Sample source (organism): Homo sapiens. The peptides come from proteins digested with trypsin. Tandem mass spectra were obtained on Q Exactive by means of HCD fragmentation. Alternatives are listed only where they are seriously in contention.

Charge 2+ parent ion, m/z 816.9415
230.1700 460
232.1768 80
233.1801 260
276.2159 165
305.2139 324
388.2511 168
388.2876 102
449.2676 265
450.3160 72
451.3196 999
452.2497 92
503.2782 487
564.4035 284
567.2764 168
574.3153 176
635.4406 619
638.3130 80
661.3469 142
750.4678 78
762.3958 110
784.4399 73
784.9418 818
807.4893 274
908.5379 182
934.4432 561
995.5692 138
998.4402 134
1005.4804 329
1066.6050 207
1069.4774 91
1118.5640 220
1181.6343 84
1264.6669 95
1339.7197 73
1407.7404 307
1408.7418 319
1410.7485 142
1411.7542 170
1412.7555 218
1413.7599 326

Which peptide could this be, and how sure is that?
(tmtpro)-M(ox)DASTGDAIK(tmtpro)
Match confidence: 0.99

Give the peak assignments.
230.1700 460 unknown
232.1768 80 unknown
233.1801 260 unknown
276.2159 165 unknown
305.2139 324 intact tag
388.2511 168 unknown
388.2876 102 unknown
449.2676 265 unknown
450.3160 72 unknown
451.3196 999 y1
452.2497 92 b1
503.2782 487 b2-CH4SO
564.4035 284 y2
567.2764 168 b2
574.3153 176 b3-CH4SO
635.4406 619 y3
638.3130 80 b3
661.3469 142 b4-CH4SO
750.4678 78 y4
762.3958 110 b5-CH4SO
784.4399 73 unknown
784.9418 818 prec-CH4SO++
807.4893 274 y5
908.5379 182 y6
934.4432 561 b7-CH4SO
995.5692 138 y7
998.4402 134 b7
1005.4804 329 b8-CH4SO
1066.6050 207 y8
1069.4774 91 b8
1118.5640 220 b9-CH4SO
1181.6343 84 y9
1264.6669 95 unknown
1339.7197 73 unknown
1407.7404 307 unknown
1408.7418 319 unknown
1410.7485 142 unknown
1411.7542 170 unknown
1412.7555 218 unknown
1413.7599 326 unknown

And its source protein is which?
Fermitin family homolog 2 (FERMT2, Q96AC1), residues 596 to 605.

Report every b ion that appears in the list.
b1, b2, b3, b7 and b8.

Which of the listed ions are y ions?
y1, y2, y3, y4, y5, y6, y7, y8 and y9.

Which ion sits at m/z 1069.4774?
Ion: b8. m/z: 1069.4774. Corresponds to the first 8 residues (MDASTGDA), charge 1+.